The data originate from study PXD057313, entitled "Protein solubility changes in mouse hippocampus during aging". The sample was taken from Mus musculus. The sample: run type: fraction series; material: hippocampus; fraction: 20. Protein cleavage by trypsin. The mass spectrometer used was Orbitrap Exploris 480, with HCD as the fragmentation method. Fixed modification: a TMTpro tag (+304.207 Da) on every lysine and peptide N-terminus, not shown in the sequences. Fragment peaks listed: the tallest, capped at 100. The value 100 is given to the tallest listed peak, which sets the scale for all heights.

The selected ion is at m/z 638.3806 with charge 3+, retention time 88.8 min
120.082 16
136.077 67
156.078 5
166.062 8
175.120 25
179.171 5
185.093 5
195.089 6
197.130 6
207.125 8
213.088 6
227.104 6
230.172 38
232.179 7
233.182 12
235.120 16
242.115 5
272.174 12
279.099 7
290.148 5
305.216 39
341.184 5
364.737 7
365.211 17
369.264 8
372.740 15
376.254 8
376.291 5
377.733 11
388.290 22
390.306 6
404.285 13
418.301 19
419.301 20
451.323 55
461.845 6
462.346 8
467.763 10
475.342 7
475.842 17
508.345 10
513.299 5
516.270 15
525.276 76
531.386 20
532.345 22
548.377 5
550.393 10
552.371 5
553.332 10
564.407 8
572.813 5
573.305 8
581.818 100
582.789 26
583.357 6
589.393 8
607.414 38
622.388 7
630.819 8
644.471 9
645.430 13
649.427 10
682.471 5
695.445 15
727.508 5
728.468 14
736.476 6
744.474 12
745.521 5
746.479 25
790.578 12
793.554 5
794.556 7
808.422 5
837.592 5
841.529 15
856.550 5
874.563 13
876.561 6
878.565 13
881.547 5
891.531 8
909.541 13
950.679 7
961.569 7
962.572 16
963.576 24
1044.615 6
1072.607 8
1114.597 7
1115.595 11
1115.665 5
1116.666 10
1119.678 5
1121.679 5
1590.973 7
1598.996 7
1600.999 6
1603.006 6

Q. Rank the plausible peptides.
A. VQLTYYPHGVK (99%)

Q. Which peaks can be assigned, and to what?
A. Imm-Y = 136.077, y1 = 451.323, cleaved tag = 305.216, y3 = 607.414, b4 = 746.479, b2 = 532.345, y5 = 841.529, y4++ = 372.740, b4-H2O = 728.468, b5 = 909.541, b3 = 645.430, b1 = 404.285, y4 = 744.474, y2 = 550.393, b6 = 1072.607, b5-H2O = 891.531, a6 = 1044.615, a1 = 376.291, a5 = 881.547

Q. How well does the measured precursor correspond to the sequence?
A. The mass error is +6.9 ppm, as the calculated m/z is 638.3762.

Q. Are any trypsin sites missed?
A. None present.

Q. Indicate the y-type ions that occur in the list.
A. y1, y2, y3, y4 and y5.

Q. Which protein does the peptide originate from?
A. Inositol hexakisphosphate and diphosphoinositol-pentakisphosphate kinase 1 (Ppip5k1, A2ARP1), residues 490 to 500.